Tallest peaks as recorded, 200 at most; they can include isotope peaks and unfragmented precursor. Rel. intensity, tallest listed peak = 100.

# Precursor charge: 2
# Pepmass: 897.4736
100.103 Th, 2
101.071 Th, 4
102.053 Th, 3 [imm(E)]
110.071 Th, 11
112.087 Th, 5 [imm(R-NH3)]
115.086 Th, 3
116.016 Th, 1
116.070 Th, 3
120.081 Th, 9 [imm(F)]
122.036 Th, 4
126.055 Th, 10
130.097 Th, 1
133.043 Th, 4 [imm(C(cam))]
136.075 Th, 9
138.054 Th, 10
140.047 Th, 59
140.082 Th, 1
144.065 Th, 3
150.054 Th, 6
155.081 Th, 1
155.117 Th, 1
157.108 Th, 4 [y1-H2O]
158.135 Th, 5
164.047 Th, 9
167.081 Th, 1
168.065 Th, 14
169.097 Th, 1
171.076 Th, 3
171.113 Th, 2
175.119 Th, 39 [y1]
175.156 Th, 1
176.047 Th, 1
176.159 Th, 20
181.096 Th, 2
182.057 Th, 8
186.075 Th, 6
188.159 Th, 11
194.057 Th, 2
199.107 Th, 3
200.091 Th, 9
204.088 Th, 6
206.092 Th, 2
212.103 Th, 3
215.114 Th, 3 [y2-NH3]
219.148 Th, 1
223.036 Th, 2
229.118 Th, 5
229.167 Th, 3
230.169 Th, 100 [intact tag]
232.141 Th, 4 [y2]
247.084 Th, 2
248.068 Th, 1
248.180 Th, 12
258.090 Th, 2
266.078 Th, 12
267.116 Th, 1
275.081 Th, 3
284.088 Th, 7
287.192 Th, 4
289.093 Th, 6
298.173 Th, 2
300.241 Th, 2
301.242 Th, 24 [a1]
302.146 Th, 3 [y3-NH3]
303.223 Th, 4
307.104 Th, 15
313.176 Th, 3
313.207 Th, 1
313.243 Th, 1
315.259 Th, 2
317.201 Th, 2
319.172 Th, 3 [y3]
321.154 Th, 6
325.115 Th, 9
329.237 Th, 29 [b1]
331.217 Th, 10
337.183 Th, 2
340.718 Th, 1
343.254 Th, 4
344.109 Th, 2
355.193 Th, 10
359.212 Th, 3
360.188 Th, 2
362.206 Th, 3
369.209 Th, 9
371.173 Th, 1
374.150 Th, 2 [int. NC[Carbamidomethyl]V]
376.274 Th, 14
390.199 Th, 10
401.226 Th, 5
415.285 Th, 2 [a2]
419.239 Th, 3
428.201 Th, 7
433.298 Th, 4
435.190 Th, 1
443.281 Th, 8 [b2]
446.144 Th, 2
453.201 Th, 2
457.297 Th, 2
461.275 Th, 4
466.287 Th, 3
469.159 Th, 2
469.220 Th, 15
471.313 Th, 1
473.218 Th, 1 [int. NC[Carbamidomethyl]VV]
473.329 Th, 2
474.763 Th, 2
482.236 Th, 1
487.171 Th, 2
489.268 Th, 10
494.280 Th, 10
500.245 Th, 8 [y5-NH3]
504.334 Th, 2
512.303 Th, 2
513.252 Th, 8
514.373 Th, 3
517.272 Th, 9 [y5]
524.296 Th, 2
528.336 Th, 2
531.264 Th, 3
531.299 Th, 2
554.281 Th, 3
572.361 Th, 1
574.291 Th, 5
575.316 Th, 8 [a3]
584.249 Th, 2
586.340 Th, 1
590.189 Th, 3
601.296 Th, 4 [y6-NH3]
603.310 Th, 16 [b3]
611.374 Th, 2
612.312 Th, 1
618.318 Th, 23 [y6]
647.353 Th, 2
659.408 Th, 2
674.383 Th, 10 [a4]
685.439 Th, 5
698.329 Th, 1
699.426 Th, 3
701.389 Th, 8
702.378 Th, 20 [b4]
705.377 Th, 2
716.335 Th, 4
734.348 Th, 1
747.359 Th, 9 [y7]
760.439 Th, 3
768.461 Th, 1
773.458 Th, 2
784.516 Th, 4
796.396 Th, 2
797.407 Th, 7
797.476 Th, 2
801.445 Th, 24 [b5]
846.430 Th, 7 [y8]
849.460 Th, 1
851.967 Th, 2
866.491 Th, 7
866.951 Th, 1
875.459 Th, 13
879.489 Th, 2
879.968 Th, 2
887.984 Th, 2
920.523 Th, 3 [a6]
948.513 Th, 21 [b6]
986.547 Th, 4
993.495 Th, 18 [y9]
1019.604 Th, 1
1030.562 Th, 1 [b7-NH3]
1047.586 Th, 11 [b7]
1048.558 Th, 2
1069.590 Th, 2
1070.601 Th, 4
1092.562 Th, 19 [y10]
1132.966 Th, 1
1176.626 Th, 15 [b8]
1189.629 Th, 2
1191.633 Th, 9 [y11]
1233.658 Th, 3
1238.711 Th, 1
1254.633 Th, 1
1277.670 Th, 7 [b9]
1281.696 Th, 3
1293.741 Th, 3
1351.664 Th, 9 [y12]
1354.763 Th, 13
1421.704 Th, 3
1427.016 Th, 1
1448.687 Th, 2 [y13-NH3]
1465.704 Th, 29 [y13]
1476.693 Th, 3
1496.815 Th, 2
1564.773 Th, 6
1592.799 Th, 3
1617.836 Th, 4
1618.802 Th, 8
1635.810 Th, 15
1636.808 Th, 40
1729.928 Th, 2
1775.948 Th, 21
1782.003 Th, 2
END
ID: [TMT6plex]-VNC[Carbamidomethyl]VVFVETPTSGR (99%)
Modified residues: a TMT 6/10/11-plex tag on the N-terminus and carbamidomethylation on C3; Intensity explained: 40%; Source protein: UspA domain-containing protein (NEMVEDRAFT_v1g211421, A7SFD3); Location: 90-103; Order not shown by the fragments: P10-T11

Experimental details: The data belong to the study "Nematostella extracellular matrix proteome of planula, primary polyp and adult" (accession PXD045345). In terms of species, the sample is from Nematostella vectensis. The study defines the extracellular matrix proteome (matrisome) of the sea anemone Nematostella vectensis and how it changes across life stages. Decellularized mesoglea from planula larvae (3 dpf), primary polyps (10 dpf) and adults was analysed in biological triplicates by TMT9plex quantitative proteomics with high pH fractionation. Conditions of this sample: material: decellularized mesoglea (extracellular matrix). Protein cleavage by trypsin. Which instrument? Q Exactive.